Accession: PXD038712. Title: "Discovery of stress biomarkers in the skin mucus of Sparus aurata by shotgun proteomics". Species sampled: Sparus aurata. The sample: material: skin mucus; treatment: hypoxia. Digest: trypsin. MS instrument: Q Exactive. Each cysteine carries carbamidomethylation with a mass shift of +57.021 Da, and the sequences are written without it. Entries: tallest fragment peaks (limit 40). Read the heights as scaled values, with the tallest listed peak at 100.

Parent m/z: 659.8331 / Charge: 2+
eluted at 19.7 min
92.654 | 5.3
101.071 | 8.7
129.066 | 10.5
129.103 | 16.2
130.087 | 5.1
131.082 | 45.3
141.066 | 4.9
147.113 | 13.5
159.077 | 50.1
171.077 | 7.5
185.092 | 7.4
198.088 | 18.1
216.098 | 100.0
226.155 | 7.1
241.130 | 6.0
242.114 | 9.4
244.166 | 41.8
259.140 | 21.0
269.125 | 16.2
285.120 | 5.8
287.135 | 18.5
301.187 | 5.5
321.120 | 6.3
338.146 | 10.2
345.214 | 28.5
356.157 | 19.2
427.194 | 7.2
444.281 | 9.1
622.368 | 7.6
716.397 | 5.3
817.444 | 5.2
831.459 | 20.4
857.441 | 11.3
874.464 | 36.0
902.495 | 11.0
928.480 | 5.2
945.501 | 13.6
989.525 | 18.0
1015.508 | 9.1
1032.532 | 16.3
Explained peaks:
101.071 → int(AG-CO)
129.066 → int(AG)
129.103 → y1-H2O
130.087 → y1-NH3
131.082 → a2
141.066 → b2-H2O
147.113 → y1
159.077 → b2
198.088 → b3-H2O
216.098 → b3
226.155 → y2-H2O
244.166 → y2
259.140 → a4
269.125 → b4-H2O
287.135 → b4
345.214 → y3
356.157 → b5-H2O
427.194 → b6-H2O
444.281 → y4
716.397 → y6
817.444 → y7
857.441 → y8-NH3
874.464 → y8
928.480 → y9-NH3
945.501 → y9
1015.508 → y10-NH3
1032.532 → y10
Shortlist: {"SAGASAGTDR[Deamidated]VTPK": "good, 90%"}
Modified residues: citrullination on R10
Precursor error: -0.6 ppm
Intensity explained: 82%
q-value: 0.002